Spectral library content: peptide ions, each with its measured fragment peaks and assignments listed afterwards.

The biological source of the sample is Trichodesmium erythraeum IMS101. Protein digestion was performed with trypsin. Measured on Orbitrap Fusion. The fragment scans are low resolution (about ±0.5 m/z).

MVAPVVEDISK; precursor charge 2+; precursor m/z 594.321
129.1	4	y1-H2O
141.1	6	?
147.2	5	y1
158.2	19	?
169.1	28	?
183.1	6	?
197.1	21	?
198.2	4	?
199.1	3	?
203.1	100	a2
204.1	8	?
231.1	56	b2
232.1	5	?
234.1	12	y2
240.1	4	?
268.2	7	?
285.0	4	?
296.2	9	y5++
302.2	9	b3
311.2	3	?
339.1	4	?
344.1	10	?
347.2	12	y3
355.0	6	?
356.1	4	?
358.1	4	?
367.2	4	?
425.2	10	?
429.2	4	?
443.2	5	?
443.7	32	y8++
444.2	13	?
457.2	4	?
459.2	5	?
462.2	14	y4
487.2	8	?
494.3	4	?
522.2	4	?
528.2	4	?
540.2	35	?
541.2	7	?
573.2	4	y5-H2O
588.2	5	?
591.2	24	y5
592.2	6	y5 13C
611.2	11	?
625.3	6	?
653.3	7	?
690.3	58	y6
691.3	16	y6 13C
724.3	4	?
725.3	10	?
726.3	4	b7
740.3	3	?
789.3	34	y7
790.4	9	y7 13C
840.3	7	?
841.3	3	?
886.4	53	y8
887.4	20	y8 13C
957.4	25	y9
958.4	10	y9 13C
1054.4	5	?
1056.5	5	y10
Confidence: 99%